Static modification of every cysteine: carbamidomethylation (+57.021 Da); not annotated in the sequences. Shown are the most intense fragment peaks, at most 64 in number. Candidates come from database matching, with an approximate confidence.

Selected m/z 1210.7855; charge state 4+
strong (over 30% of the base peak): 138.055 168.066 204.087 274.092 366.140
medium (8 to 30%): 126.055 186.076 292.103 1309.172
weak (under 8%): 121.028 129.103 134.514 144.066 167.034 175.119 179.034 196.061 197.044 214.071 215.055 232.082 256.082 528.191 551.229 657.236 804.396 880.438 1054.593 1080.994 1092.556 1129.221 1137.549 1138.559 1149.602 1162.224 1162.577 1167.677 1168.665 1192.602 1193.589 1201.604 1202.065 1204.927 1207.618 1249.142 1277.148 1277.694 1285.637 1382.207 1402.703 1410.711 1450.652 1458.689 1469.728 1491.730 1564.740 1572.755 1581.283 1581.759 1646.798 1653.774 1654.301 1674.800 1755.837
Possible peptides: {"KIESINQQLLPLGN(HexNAc5Hex6Fuc1NeuAc1)ISDNM(ox)DR selected as M+1": "90%"}
Chemical formula: C194H324N36O103S
Monoisotopic mass: 4838.0943 Da
Intensity explained: 76%
Protein's organism: Homo sapiens
Precursor neutral mass: 4839.113 Da (M+1 peak)
Residues whose order the peaks leave open: K1-L9, P11-D17, N18-D20
Annotation:
- oxonium HexNAc fragment, 138.055
- oxonium HexNAc fragment, 144.066
- oxonium HexNAc-2H2O, 168.066
- y1, 175.119
- oxonium HexNAc-H2O, 186.076
- oxonium HexNAc, 204.087
- oxonium NeuAc-H2O, 274.092
- oxonium NeuAc, 292.103
- oxonium HexHexNAc, 366.140
- oxonium Hex2HexNAc, 528.191
- y4, 551.229
- oxonium HexHexNAcNeuAc, 657.236
- b9, 1054.593
- b10, 1167.677
- Y0++, 1207.618
- Y1++, 1309.172
- Y1+Fuc++, 1382.207
- Y2++, 1410.711
- Y3++, 1491.730
- Y4++, 1572.755
- Y5++, 1653.774

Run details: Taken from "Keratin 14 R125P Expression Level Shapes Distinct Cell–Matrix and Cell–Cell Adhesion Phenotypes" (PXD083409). Taxon: Homo sapiens. Sample details: material: integrin adhesion complexes from keratinocytes; time: 72 h culture; extract: DTBP-crosslinked integrin adhesion complex isolation, in-gel trypsin digestion. Proteolysis: trypsin. The instrument was Q Exactive HF.